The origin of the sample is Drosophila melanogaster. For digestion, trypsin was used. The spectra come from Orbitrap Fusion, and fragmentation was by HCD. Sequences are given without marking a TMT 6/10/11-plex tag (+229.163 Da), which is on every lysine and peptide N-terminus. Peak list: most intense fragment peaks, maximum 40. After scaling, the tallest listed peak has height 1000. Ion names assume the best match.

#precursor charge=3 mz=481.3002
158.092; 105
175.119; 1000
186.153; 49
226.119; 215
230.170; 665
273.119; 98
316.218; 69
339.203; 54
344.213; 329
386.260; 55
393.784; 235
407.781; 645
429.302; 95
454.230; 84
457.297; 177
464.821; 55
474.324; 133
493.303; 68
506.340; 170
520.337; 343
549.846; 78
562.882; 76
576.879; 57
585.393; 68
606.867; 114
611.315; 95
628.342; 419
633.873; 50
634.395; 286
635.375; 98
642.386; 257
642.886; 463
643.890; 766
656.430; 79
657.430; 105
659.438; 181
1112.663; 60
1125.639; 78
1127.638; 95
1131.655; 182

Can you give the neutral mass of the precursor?
Applying (m/z − 1.00728) × 3 yields 1440.879 Da.

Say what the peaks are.
175.119 -> y(1) | 628.342 -> y(5) | 493.303 -> y(6)++ | 549.846 -> y(7)++ | 344.213 -> b(1) | 457.297 -> b(2) | 407.781 -> b(3)++ | 520.337 -> b(5)++ | 576.879 -> b(6)++ | 634.395 -> b(7)++ | 158.092 -> y(1)-NH3 | 273.119 -> y(2)-NH3 | 611.315 -> y(5)-NH3 | 316.218 -> a(1) | 429.302 -> a(2) | 226.119 -> int(PQ) | 339.203 -> int(PQI) | 454.230 -> int(PQID) | 230.170 -> whole tag

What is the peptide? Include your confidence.
NLKPQIDR [99%]